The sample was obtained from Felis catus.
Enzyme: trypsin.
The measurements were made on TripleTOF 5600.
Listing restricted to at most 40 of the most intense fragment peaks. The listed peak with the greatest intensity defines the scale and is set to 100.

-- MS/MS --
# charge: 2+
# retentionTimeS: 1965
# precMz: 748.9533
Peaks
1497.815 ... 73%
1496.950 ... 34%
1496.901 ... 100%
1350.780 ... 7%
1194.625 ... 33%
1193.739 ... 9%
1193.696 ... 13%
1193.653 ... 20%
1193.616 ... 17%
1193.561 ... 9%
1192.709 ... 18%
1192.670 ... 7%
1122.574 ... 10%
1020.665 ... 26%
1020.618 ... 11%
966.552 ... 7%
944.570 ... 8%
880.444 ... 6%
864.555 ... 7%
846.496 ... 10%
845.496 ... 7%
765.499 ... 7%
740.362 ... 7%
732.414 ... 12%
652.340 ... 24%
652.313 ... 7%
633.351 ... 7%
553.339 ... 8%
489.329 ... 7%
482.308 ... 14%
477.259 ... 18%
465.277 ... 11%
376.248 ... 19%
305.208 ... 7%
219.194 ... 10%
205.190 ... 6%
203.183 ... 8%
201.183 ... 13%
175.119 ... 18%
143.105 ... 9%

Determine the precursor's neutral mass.
The calculation (m/z − 1.00728) × 2 returns 1495.892 Da.

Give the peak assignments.
* 175.119 = y1 +R
* 482.308 = y4 +PPL
* 553.339 = y5 +A
* 765.499 = y7 +LV
* 864.555 = y8 +V
* 1020.665 = y10 +GV
* 477.259 = b2 +(itraq8)-GD
* 633.351 = b4 +GV
* 732.414 = b5 +V
* 845.496 = b6 +L
* 944.570 = b7 +V
* 465.277 = y4-17
* 1496.901 = precursor

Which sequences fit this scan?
{"(itraq8)-GDGVVLVAPPLR": "99%"}

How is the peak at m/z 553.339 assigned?
The ion y5 accounts for m/z 553.339: the last 5 residues (APPLR), charge 1+.

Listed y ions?
y1, y4, y5, y7, y8 and y10.